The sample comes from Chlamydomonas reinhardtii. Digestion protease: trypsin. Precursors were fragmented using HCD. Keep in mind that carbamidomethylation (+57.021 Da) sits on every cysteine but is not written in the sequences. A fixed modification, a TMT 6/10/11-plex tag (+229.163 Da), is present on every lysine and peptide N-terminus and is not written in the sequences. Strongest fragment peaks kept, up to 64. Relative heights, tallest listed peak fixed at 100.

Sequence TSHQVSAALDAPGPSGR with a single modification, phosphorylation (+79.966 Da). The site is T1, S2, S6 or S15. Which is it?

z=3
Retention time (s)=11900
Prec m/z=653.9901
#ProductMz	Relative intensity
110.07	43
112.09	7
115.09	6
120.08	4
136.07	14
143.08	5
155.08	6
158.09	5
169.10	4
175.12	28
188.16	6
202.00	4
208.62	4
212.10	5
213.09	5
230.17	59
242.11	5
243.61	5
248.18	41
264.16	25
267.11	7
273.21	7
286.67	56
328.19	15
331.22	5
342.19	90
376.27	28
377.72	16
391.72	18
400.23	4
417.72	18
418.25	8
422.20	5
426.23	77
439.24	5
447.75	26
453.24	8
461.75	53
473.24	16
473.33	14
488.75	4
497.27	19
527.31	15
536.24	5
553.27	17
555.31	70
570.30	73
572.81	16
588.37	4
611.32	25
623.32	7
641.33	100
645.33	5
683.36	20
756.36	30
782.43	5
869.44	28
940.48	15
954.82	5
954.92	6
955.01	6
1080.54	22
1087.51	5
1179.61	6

S6 is the site: TSHQVS[+79.9663]AALDAPGPSGR. b4^2+ at 342.19, b3 at 555.31 and b4 at 683.36 can be matched with the modification on S6, but not with it on S2. S6, not T1, is consistent with b4^2+ at 342.19, b3 at 555.31 and b4 at 683.36. S6 accounts for y6 at 570.30, y7 at 641.33 and y8 at 756.36, which S15 cannot do.

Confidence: 99%
Peaks accounted for: y1 175.12, y4^2+ 208.62, y5 473.24, y6 570.30, y7 641.33, y8 756.36, y9 869.44, y10 940.48, b1 331.22, b2 418.25, b3 555.31, b4 683.36, b4^2+ 342.19, b5 782.43, b5^2+ 391.72, y1-NH3 158.09, y6-NH3 553.27, y7-H2O 623.32, y12-H3PO4 1080.54, y13-H3PO4 1179.61, b2-H2O 400.23, b6-H3PO4^2+ 426.23, b7-H3PO4^2+ 461.75, b8-H3PO4^2+ 497.27, b10-H3PO4^2+ 611.32, a3 527.31, internal AA-CO 115.09, internal AA 143.08, internal PG 155.08, internal AP 169.10, internal GPS 242.11, imm(H) 110.07, imm(R-NH3) 112.09, cleaved tag 230.17